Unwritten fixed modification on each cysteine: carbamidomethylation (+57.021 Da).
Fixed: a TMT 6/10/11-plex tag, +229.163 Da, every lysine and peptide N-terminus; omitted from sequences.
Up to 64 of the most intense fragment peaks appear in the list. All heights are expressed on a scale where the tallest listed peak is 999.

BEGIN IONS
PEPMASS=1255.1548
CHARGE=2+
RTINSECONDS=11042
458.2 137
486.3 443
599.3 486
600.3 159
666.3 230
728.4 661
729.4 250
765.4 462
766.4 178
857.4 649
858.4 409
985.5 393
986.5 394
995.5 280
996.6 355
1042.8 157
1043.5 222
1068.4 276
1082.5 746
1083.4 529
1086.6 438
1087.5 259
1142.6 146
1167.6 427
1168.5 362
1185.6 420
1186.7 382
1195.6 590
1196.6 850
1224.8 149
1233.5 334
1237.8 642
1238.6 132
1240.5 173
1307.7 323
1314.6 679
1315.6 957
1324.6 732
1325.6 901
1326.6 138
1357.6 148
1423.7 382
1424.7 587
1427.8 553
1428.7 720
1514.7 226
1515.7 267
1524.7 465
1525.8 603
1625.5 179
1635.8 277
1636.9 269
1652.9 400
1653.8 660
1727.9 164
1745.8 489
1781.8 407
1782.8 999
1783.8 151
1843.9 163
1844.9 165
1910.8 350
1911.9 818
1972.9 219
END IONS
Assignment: QQLEEQTVELSTEVQSLYR
Certainty: near certain
Modified residues: only the fixed ones; Monoisotopic mass: 2508.2911 Da; Matched intensity: 56%; Backbone bonds with an ion: 12 of 18; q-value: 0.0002; Protein match: DNA repair protein RAD50 (RAD50, Q92878); Order not fixed by the main ion series: Q1-Q2, T12-E13, Q15-R19
Identified fragments:
458.2: a(2)+
486.3: b(2)+
599.3: b(3)+
600.3: b(3)+ isotope
666.3: y(5)+
728.4: b(4)+
729.4: b(4)+ isotope
765.4: y(6)+
766.4: y(6)+ isotope
857.4: b(5)+
858.4: b(5)+ isotope
985.5: b(6)+
995.5: y(8)+
1068.4: b(7)-H2O+
1082.5: y(9)+
1083.4: y(9)+ isotope
1086.6: b(7)+
1087.5: b(7)+ isotope
1167.6: b(8)-H2O+
1168.5: b(8)-H2O+ isotope
1185.6: b(8)+
1186.7: b(8)+ isotope
1195.6: y(10)+
1314.6: b(9)+
1324.6: y(11)+
1423.7: y(12)+
1427.8: b(10)+
1514.7: b(11)+
1515.7: b(11)+ isotope
1524.7: y(13)+
1635.8: y(14)-NH3+
1636.9: y(14)-NH3+ isotope
1652.9: y(14)+
1727.9: b(13)-NH3+
1781.8: y(15)+
1843.9: b(14)+
1844.9: b(14)+ isotope
1910.8: y(16)+

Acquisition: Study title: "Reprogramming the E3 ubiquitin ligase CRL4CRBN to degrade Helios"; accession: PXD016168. The sample was prepared from Homo sapiens. Conditions of this sample: run type: fraction series; strain: Jurkat; material: cells; health: T-cell acute lymphoblastic leukemia cell line; time: 4 hours; tmt channels: vehicle (DMSO) x3, ALV1 1 µM, ALV2 1 µM; fraction: 5. Proteins were subjected to digestion with trypsin. Which instrument and fragmentation? Orbitrap Fusion Lumos and CID. Low-resolution MS/MS; allow 0.5 m/z on fragment masses.